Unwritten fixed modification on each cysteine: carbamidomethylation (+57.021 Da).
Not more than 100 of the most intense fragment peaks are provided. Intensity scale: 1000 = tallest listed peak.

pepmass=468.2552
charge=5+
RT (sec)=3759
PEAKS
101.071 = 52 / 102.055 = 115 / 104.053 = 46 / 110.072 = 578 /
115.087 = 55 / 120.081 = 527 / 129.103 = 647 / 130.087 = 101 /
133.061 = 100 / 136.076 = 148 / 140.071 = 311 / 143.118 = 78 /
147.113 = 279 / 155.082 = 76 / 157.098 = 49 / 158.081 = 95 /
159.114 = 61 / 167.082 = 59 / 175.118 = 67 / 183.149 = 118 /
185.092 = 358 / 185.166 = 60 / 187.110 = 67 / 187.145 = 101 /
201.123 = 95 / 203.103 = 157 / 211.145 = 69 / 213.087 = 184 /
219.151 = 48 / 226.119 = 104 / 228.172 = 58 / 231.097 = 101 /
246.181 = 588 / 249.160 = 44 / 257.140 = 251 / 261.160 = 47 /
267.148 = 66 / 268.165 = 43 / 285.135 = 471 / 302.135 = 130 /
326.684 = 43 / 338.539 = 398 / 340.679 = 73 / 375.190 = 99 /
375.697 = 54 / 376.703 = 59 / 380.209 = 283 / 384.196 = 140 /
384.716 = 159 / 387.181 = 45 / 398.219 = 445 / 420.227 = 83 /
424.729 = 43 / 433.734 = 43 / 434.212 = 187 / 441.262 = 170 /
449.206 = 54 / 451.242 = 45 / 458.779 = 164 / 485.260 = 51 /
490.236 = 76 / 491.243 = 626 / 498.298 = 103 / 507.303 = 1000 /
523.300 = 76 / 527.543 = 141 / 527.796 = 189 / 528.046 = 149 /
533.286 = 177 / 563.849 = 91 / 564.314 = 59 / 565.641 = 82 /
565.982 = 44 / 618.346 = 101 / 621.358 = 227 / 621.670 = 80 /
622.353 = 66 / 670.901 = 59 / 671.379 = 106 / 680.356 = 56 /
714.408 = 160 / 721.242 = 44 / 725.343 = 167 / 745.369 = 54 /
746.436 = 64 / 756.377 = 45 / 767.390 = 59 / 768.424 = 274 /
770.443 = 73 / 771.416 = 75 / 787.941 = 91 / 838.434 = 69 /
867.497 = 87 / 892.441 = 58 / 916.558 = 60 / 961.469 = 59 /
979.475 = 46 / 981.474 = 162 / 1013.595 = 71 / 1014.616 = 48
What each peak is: 147.11 [y1], 246.18 [y2], 618.35 [y5], 746.44 [y6], 916.56 [y8], 458.78 [y8++], 1013.60 [y9], 507.30 [y9++], 338.54 [y9+++], 563.85 [y10++], 621.36 [y11++], 670.90 [y12++], 714.41 [y13++], 787.94 [y14++], 231.10 [b2], 129.10 [y1-H2O], 130.09 [y1-NH3], 228.17 [y2-H2O], 498.30 [y9-H2O++], 213.09 [b2-H2O], 745.37 [b7-H2O], 892.44 [b8-H2O], 979.48 [b9-H2O], 490.24 [b9-H2O++], 102.06 [a1], 203.10 [a2], 268.17 [int LPG], 302.14 [int SVD], 434.21 [int PQAH], 449.21 [int FSVD], 533.29 [int PQAHV], 680.36 [int PQAHVF], 101.07 [immonium Q], 110.07 [immonium H], 120.08 [immonium F]
Candidates:
1) ETPQAHVFSVDLPGLKKEDVK (near certain)
Chemical formula: C105H169N27O33
Calculated mass: 2336.2376 Da
Precursor mass error: +0.9 ppm
Explained intensity: 47%
Bond coverage: 12 of 20
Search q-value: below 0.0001
Measured neutral mass: 2336.240 Da
Order not fixed by the main ion series: E1-T2, P3-V7, G14-L15, K17-D19

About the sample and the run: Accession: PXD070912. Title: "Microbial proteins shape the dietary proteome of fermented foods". Metaproteomic survey of 17 fermented foods, each analysed in triplicate, to measure how much microbial protein contributes to the food proteome. This subset holds three tempeh runs. Sample details: material: tempeh; extract: SDS lysate, S-Trap tryptic peptides. enzyme=trypsin. MS instrument: Orbitrap Exploris 480 | fragmentation: HCD.